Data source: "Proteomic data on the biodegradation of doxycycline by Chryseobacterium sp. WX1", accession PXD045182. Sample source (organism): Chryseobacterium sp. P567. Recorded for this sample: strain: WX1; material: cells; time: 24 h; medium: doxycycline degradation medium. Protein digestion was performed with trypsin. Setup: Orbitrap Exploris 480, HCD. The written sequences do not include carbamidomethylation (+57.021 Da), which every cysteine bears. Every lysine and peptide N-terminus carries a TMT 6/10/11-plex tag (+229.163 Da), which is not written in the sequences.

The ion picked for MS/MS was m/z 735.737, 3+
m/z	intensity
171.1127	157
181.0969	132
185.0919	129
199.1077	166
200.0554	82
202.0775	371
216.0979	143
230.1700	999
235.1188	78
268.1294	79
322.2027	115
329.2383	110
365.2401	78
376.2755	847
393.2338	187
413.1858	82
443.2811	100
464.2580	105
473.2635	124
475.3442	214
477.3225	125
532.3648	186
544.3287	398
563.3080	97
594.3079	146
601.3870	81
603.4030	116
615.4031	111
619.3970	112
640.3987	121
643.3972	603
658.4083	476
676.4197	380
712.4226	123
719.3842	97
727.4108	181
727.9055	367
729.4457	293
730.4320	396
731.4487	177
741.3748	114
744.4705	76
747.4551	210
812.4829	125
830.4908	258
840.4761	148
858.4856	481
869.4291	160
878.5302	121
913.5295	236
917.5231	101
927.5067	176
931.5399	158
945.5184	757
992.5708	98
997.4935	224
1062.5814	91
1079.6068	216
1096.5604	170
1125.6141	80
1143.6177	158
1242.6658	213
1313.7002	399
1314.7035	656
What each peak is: nothing assigned
Peptide call: unassigned
Precursor neutral mass: 2204.189 Da